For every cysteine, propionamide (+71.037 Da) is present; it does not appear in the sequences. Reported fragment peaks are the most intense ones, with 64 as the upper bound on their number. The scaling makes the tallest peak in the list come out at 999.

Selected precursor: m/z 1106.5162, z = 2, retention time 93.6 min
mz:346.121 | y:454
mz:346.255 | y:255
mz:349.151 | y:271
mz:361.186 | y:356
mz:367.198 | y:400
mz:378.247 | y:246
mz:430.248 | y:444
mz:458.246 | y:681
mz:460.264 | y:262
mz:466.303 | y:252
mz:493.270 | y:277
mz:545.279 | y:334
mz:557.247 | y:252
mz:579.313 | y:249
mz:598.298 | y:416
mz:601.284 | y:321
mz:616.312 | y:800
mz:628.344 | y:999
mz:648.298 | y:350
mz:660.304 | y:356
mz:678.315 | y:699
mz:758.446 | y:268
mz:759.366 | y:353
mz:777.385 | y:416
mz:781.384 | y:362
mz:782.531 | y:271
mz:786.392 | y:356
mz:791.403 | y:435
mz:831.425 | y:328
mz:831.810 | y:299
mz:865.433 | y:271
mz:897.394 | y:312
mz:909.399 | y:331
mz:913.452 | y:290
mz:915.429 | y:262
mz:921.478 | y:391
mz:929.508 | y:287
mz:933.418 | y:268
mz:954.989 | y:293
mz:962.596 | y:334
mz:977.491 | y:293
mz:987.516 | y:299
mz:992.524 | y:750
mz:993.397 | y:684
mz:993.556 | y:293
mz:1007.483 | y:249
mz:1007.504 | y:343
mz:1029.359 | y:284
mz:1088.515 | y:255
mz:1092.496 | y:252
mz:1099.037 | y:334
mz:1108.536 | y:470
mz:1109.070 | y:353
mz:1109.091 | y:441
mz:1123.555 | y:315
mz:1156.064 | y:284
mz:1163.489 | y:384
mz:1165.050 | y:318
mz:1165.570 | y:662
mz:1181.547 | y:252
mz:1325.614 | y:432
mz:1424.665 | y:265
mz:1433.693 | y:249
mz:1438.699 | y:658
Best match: CVALSAYDLVLAEDEEMNR
Probability correct: 50%
Alternatives: ICALDDNVCMAFAGLTADAR (20%)
Fragment matches under the best match: 993.397 -> y8, 458.246 -> b4, 545.279 -> b5, 616.312 -> b6, 1007.483 -> b9, 598.298 -> b6-H2O, 430.248 -> a4

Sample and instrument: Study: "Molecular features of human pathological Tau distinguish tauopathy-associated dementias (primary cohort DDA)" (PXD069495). Biological source: Homo sapiens. Sample details: material: cerebral cortex; clinical group: Alzheimer disease; extract: sarkosyl-insoluble fraction. Digested with trypsin. For these measurements the instrument was timsTOF Pro.